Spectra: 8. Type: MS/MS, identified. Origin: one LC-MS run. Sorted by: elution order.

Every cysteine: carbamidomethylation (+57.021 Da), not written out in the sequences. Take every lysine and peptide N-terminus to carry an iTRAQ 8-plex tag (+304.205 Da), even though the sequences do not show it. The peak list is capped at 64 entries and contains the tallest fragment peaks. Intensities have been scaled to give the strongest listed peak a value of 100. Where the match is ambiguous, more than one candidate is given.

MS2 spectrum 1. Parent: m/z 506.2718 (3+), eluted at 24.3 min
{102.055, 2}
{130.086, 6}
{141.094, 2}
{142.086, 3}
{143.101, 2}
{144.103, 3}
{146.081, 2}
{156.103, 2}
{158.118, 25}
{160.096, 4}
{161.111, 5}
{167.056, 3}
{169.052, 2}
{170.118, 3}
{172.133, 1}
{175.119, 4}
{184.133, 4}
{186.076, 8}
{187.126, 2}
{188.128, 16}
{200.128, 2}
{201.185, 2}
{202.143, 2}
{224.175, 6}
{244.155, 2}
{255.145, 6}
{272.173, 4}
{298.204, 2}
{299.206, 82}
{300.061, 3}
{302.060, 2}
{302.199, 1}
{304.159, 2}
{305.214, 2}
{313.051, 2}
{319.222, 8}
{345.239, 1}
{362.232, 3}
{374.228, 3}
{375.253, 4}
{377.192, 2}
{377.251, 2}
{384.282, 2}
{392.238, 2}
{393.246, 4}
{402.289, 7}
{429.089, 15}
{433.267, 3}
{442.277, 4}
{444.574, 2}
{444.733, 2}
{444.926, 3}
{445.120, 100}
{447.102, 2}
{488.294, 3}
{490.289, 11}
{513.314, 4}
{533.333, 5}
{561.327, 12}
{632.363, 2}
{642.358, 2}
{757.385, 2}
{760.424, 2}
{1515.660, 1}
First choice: GAGAAQDEAGLPR (prob. 0.90)
Backbone bonds with an ion: 11 of 12
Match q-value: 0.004
Fragment assignments:
m/z 102.055: imm. E
m/z 175.119: y1
m/z 255.145: y2-17
m/z 272.173: y2
m/z 305.214: tag ion
m/z 362.232: b1
m/z 433.267: b2
m/z 442.277: y4
m/z 490.289: b3
m/z 513.314: y5
m/z 533.333: a4
m/z 561.327: b4
m/z 632.363: b5
m/z 642.358: y6
m/z 757.385: y7
m/z 760.424: b6

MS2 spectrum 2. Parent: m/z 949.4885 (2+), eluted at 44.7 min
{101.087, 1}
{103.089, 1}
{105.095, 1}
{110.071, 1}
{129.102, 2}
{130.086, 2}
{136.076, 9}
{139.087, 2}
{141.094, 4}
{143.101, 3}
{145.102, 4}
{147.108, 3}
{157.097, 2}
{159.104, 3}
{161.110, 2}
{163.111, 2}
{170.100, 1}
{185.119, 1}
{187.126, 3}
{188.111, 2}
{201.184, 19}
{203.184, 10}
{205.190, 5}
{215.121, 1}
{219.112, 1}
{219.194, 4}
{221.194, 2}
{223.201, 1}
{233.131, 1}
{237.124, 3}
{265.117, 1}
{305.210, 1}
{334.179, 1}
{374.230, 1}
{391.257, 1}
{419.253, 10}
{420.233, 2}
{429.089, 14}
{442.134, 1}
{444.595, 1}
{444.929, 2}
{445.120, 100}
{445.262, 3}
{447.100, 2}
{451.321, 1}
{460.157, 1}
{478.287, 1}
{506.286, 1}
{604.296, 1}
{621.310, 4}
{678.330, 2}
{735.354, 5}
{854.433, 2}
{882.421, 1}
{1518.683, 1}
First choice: NSDGGFATYETK (prob. 0.90)
Backbone bonds with an ion: 7 of 11
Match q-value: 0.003
Fragment assignments:
m/z 136.076: imm. Y
m/z 305.210: tag ion
m/z 391.257: a1
m/z 419.253: b1
m/z 451.321: y1
m/z 478.287: a2
m/z 506.286: b2
m/z 621.310: b3
m/z 678.330: b4
m/z 735.354: b5
m/z 854.433: a6
m/z 882.421: b6

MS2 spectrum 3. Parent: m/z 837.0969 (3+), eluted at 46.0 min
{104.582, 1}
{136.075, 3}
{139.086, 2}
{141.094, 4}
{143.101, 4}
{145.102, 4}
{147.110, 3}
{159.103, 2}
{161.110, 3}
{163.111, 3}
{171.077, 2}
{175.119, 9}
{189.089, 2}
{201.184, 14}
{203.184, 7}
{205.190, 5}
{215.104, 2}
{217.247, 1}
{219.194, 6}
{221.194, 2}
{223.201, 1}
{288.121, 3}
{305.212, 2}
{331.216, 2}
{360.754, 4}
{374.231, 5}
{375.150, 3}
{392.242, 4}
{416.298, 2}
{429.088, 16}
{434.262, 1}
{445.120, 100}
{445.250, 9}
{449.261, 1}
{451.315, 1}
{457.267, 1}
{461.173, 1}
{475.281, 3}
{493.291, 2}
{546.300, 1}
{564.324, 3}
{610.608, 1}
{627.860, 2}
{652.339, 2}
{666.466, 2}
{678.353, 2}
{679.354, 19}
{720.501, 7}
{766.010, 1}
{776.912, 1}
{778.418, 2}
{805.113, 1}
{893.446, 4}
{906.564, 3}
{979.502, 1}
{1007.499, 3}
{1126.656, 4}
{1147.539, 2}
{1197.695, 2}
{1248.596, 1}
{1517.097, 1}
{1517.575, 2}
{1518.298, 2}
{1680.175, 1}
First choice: STADVDGGASM(ox)AGYADLKR (prob. 0.99)
Backbone bonds with an ion: 12 of 18
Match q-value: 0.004
Fragment assignments:
m/z 136.075: imm. Y
m/z 175.119: y1
m/z 288.121: internal-TAD
m/z 305.212: tag ion
m/z 360.754: y3^2
m/z 392.242: b1
m/z 475.281: b2-18
m/z 493.291: b2
m/z 564.324: b3
m/z 679.354: b4
m/z 720.501: y3
m/z 778.418: b5
m/z 893.446: b6
m/z 906.564: y5
m/z 979.502: a8
m/z 1007.499: b8
m/z 1126.656: y7
m/z 1147.539: b10-18
m/z 1197.695: y8
m/z 1248.596: b11-64

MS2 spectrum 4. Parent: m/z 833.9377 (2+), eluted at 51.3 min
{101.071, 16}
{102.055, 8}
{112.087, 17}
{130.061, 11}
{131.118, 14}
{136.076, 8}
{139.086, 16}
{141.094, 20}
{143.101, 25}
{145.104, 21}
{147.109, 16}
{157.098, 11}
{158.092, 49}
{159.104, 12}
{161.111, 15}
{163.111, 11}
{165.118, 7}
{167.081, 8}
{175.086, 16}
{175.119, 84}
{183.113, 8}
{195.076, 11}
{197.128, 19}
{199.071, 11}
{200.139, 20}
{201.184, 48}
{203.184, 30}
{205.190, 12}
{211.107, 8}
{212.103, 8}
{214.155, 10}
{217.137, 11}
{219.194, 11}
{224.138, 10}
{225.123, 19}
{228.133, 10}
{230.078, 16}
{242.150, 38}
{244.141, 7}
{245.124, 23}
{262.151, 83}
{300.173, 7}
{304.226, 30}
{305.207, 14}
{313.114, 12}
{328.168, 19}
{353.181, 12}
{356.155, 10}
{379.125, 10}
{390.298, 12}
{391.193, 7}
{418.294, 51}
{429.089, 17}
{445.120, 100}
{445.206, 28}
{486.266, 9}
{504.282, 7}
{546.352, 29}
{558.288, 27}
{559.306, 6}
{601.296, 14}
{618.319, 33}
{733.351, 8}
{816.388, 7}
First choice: LQLQM(ox)DNLESR (prob. 0.99)
Backbone bonds with an ion: 8 of 10
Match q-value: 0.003
Fragment assignments:
m/z 101.071: imm. Q
m/z 102.055: imm. E
m/z 112.087: imm. R-17
m/z 158.092: y1-17
m/z 175.119: y1
m/z 244.141: y2-18
m/z 245.124: y2-17
m/z 262.151: y2
m/z 305.207: tag ion
m/z 390.298: a1
m/z 391.193: y3
m/z 418.294: b1
m/z 486.266: y4-18
m/z 504.282: y4
m/z 546.352: b2
m/z 601.296: y5-17
m/z 618.319: y5
m/z 733.351: y6
m/z 816.388: y7-64

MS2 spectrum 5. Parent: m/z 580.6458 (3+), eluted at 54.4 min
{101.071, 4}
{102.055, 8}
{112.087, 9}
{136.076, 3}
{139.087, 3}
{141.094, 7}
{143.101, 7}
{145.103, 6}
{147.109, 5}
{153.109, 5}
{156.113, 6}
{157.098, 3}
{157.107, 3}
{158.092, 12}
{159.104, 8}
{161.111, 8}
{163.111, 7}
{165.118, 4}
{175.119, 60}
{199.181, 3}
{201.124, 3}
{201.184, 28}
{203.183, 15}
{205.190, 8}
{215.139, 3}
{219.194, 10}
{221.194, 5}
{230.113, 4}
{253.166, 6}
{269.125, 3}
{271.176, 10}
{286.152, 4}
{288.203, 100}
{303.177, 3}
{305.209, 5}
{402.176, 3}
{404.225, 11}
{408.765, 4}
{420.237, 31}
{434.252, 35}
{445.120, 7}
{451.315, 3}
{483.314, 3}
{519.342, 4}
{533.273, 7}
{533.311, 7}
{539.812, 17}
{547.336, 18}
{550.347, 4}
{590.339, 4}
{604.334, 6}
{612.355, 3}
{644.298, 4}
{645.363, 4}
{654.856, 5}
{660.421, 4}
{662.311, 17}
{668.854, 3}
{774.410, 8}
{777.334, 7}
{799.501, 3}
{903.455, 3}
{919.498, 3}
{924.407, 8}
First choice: ELIRFDEETQR (prob. 0.99)
Backbone bonds with an ion: 10 of 10
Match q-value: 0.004
Fragment assignments:
m/z 101.071: imm. Q
m/z 102.055: imm. E
m/z 112.087: imm. R-17
m/z 157.107: y1-18
m/z 158.092: y1-17
m/z 175.119: y1
m/z 286.152: y2-17
m/z 303.177: y2
m/z 305.209: tag ion
m/z 404.225: y3
m/z 408.765: b4^2
m/z 434.252: b1
m/z 519.342: a2
m/z 533.273: y4
m/z 539.812: b6^2
m/z 547.336: b2
m/z 604.334: b7^2
m/z 644.298: y5-18
m/z 660.421: b3
m/z 662.311: y5
m/z 668.854: b8^2
m/z 774.410: b10-18^2
m/z 777.334: y6
m/z 799.501: b4-17
m/z 924.407: y7

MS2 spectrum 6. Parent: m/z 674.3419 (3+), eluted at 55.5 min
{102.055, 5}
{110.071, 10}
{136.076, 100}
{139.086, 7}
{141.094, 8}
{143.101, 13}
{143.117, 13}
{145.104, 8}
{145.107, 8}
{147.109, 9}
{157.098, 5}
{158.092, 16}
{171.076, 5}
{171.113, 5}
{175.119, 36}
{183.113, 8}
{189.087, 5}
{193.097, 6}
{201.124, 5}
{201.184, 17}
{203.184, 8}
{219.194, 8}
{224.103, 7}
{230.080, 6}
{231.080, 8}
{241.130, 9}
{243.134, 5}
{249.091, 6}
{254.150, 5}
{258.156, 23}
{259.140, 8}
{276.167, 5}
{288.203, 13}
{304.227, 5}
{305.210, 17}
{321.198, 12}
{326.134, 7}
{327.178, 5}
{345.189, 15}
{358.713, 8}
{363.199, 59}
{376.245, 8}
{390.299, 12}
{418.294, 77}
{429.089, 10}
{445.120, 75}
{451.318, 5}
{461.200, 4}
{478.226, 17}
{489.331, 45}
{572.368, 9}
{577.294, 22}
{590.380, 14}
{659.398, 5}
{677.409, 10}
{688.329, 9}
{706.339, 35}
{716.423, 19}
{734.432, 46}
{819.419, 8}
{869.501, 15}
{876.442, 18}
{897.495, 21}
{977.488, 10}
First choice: IATSGYM(ox)TGIEVDSTR (prob. 0.99)
Backbone bonds with an ion: 15 of 15
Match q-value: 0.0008
Fragment assignments:
m/z 102.055: imm. E
m/z 136.076: imm. Y
m/z 143.117: internal-GI-28
m/z 158.092: y1-17
m/z 171.076: internal-TS-18
m/z 171.113: internal-GI
m/z 175.119: y1
m/z 189.087: internal-TS
m/z 231.080: internal-M(ox)T-18
m/z 243.134: internal-IE
m/z 249.091: internal-M(ox)T
m/z 258.156: y2-18
m/z 259.140: y2-17
m/z 276.167: y2
m/z 305.210: tag ion
m/z 345.189: y3-18
m/z 363.199: y3
m/z 390.299: a1
m/z 418.294: b1
m/z 461.200: y4-17
m/z 478.226: y4
m/z 489.331: b2
m/z 572.368: b3-18
m/z 577.294: y5
m/z 590.380: b3
m/z 659.398: b4-18
m/z 677.409: b4
m/z 688.329: y6-18
m/z 706.339: y6
m/z 716.423: b5-18
m/z 734.432: b5
m/z 819.419: y7
m/z 869.501: a6
m/z 876.442: y8
m/z 897.495: b6
m/z 977.488: y9

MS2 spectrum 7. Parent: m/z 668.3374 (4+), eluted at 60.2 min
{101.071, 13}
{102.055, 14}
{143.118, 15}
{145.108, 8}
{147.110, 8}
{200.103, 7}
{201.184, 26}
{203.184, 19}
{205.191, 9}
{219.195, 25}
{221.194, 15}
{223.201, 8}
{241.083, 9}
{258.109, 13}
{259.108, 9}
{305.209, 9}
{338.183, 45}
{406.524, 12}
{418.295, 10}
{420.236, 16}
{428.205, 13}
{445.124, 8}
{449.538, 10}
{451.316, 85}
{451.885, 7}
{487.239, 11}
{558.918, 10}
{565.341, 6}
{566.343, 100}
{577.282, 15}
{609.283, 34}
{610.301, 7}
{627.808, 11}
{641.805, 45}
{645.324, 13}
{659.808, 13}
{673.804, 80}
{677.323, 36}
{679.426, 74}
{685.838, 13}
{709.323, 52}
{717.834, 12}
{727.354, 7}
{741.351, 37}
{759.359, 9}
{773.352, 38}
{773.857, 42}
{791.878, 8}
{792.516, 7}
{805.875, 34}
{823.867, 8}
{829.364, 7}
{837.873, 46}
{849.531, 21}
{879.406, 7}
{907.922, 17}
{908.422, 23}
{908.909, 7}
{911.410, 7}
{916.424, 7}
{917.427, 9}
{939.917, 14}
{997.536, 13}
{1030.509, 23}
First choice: DRYM(ox)SPM(ox)EAQEFGILDK (prob. 0.99)
Backbone bonds with an ion: 12 of 16
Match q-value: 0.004
Fragment assignments:
m/z 101.071: imm. Q
m/z 102.055: imm. E
m/z 200.103: internal-AQ
m/z 258.109: internal-QE
m/z 305.209: tag ion
m/z 420.236: b1
m/z 451.316: y1
m/z 487.239: b5^2
m/z 566.343: y2
m/z 609.283: b7^2
m/z 673.804: b8^2
m/z 679.426: y3
m/z 709.323: b9^2
m/z 773.352: b10^2
m/z 773.857: b10^2 iso1
m/z 792.516: y4
m/z 829.364: b11-17^2
m/z 837.873: b11^2
m/z 849.531: y5
m/z 911.410: b12^2
m/z 939.917: b13^2

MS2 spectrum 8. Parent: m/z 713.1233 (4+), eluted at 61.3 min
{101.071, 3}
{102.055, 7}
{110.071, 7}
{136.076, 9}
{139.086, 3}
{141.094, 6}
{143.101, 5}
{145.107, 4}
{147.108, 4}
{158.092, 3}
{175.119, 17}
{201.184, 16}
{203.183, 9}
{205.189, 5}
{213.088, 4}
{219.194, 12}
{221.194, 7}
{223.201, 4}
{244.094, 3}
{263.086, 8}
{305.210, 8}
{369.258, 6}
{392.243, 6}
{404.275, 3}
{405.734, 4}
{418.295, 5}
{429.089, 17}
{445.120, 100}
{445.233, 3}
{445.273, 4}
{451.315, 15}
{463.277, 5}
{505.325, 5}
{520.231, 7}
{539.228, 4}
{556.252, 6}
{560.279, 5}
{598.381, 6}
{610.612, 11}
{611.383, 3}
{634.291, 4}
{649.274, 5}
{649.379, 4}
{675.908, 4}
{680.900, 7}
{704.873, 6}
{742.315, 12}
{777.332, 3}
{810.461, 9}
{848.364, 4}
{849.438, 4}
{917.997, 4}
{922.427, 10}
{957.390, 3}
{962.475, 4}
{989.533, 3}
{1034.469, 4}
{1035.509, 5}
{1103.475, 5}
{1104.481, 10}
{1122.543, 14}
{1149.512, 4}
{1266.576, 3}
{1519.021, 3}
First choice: SAPSYLDSATRDPSTSVPDFK (prob. 0.90)
Backbone bonds with an ion: 5 of 20
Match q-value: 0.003
Fragment assignments:
m/z 136.076: imm. Y
m/z 305.210: tag ion
m/z 392.243: b1
m/z 405.734: y4^2
m/z 445.273: b2-18
m/z 451.315: y1
m/z 463.277: b2
m/z 598.381: y2
m/z 810.461: y4
m/z 962.475: b16-17^2

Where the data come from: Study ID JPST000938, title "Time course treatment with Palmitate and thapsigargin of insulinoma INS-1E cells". Species of origin: Rattus rattus. The digesting enzyme was trypsin. Acquisition details: instrument LTQ Orbitrap Velos, fragmentation HCD.